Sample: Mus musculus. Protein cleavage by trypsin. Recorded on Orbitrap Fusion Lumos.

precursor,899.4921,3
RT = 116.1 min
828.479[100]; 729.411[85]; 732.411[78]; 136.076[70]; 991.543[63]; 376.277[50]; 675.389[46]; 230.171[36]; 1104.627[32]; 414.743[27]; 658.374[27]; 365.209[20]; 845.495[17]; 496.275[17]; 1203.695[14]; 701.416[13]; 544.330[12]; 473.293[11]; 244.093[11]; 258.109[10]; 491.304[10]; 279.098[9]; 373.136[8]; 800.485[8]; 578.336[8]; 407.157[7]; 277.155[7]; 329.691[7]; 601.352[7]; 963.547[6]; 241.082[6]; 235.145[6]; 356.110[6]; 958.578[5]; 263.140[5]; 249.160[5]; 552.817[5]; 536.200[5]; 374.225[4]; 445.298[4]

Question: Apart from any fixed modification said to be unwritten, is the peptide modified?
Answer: Yes - a TMT 6/10/11-plex tag on the N-terminus and a TMT 6/10/11-plex tag on K22.

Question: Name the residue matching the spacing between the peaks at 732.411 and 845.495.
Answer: The step is 113.084; leucine or isoleucine (L/I) has residue mass 113.084 and matches it.

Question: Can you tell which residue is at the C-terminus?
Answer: K, lysine.

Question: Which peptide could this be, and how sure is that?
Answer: (+229.16)-GSVAGGAVYLVYDQELLGPSDK(+229.16) - very high

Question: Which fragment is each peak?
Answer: 136.076 (Imm-Y), 230.171 (intact tag), 235.145 (internal-VY-28), 244.093 (internal-DQ), 249.160 (internal-YL-28), 258.109 (internal-QE), 263.140 (internal-VY), 277.155 (internal-YL), 279.098 (internal-YD), 373.136 (internal-DQE), 374.225 (b2), 376.277 (y1), 407.157 (internal-YDQ), 445.298 (a3), 473.293 (b3), 491.304 (y2), 536.200 (internal-YDQE), 544.330 (b4), 578.336 (y3), 601.352 (b5), 658.374 (b6), 675.389 (y4), 701.416 (a7), 729.411 (b7), 732.411 (y5), 800.485 (a8), 828.479 (b8), 845.495 (y6), 958.578 (y7), 963.547 (a9), 991.543 (b9), 1104.627 (b10), 1203.695 (b11)

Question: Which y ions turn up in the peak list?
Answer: y1, y2, y3, y4, y5, y6 and y7.

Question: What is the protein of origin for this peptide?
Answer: MICOS complex subunit MIC13 (Micos13, Q8R404), residues 15 to 36.

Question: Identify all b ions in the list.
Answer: b2, b3, b4, b5, b6, b7, b8, b9, b10 and b11.

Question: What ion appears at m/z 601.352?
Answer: m/z 601.352 is labelled b5, which refers to the first 5 residues (GSVAG), charge 1+.